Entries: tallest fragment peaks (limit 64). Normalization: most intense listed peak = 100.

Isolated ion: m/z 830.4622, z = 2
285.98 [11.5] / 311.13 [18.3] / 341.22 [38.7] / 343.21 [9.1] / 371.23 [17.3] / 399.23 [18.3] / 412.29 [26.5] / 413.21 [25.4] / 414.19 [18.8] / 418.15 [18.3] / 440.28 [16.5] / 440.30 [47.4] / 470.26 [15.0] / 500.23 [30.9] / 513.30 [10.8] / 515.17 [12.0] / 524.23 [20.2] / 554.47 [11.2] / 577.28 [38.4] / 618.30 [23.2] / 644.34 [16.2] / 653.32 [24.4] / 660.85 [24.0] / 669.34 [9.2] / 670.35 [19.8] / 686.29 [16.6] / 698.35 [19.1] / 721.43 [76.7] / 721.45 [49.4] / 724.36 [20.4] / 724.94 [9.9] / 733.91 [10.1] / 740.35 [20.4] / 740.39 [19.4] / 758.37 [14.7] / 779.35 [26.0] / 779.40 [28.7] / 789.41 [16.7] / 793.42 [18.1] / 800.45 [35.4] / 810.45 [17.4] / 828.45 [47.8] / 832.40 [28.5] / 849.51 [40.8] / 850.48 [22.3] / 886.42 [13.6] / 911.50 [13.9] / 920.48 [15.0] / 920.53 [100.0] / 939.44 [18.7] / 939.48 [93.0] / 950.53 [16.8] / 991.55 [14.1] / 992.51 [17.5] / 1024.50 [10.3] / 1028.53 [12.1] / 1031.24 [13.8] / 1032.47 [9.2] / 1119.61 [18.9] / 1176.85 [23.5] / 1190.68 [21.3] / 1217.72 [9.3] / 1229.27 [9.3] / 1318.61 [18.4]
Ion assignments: 343.21 = y3+, 371.23 = a4+, 399.23 = b4+, 470.26 = b5+, 721.43 = y7+, 740.39 = b8+, 793.42 = b9-H2O+, 849.51 = y8+, 911.50 = a10+, 920.53 = y9+, 939.48 = b10+, 1119.61 = y11+, 1190.68 = y12+
Putative IDs:
1. LADVAAQAAQPPALAPR, probable
Modifications: none; Formula: C73H122N22O22; Calculated monoisotopic mass: 1658.9104 Da; Precursor error: -0.3 ppm; Matched intensity: 31%; Bond coverage: 7 of 16; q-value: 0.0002

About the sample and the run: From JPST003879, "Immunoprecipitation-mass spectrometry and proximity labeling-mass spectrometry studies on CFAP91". Sample organism: Mus musculus. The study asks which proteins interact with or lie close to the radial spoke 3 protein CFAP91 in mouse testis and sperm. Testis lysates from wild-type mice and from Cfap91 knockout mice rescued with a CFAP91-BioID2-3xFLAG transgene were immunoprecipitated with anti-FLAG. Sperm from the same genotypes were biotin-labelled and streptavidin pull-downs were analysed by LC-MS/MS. Sample details: method: nanoLC-MS/MS, timsTOF Pro. Cleavage enzyme: trypsin.